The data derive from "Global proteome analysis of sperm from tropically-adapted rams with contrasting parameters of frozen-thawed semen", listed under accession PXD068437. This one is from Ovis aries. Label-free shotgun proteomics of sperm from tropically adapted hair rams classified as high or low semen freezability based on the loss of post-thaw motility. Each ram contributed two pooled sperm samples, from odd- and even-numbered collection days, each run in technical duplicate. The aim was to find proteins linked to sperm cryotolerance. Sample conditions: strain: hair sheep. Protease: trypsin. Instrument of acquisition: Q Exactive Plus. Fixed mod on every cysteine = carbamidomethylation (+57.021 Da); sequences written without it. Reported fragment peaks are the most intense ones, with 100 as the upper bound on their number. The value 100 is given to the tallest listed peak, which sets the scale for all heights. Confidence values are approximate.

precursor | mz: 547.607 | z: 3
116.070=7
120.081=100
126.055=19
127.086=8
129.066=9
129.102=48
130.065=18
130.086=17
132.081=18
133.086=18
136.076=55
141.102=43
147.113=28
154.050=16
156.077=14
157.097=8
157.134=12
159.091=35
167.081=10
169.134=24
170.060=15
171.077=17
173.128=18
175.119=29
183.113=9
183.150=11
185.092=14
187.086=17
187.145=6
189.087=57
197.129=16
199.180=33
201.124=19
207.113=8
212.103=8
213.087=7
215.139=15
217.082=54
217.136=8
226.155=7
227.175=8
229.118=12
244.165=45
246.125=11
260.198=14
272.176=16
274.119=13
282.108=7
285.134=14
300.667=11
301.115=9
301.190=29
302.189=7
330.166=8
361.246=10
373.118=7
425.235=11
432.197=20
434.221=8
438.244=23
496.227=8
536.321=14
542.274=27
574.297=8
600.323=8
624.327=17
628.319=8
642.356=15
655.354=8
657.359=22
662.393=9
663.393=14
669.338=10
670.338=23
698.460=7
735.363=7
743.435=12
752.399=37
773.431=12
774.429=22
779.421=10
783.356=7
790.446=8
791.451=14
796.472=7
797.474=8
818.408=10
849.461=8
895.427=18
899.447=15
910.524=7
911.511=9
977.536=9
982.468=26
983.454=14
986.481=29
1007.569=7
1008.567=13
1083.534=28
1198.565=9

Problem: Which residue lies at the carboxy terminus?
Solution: K, lysine.

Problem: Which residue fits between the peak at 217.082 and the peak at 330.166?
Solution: Taking the difference yields 113.084, in agreement with leucine or isoleucine (L/I), residue mass 113.084.

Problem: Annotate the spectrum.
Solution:
| m/z | ion |
|---|---|
| 147.113 | y1 |
| 244.165 | y2 |
| 301.190 | y3 |
| 438.244 | y4 |
| 624.327 | y5 |
| 899.447 | y7 |
| 986.481 | y8 |
| 1083.534 | y9 |
| 542.274 | y9^2 |
| 1198.565 | y10 |
| 217.082 | b2 |
| 330.166 | b3 |
| 129.102 | y1-H2O |
| 130.086 | y1-NH3 |
| 226.155 | y2-H2O |
| 735.363 | y6-NH3 |
| 425.235 | b4-H2O |
| 189.087 | a2 |
| 783.356 | int(PSFQWH) |
| 120.081 | imm. F |
| 159.091 | imm. W |

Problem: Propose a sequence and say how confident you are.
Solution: SELIDPSFQWHGPK
Certainty: near certain

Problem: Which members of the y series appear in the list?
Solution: y1, y2, y3, y4, y5, y7, y8, y9 and y10.

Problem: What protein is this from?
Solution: Zona pellucida binding protein (ZPBP, A0AC11BD33), residues 93 to 106; it is shared, with other genes numbering 1.

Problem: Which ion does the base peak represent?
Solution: m/z 120.081 is due to imm. F, that is, the immonium ion of phenylalanine.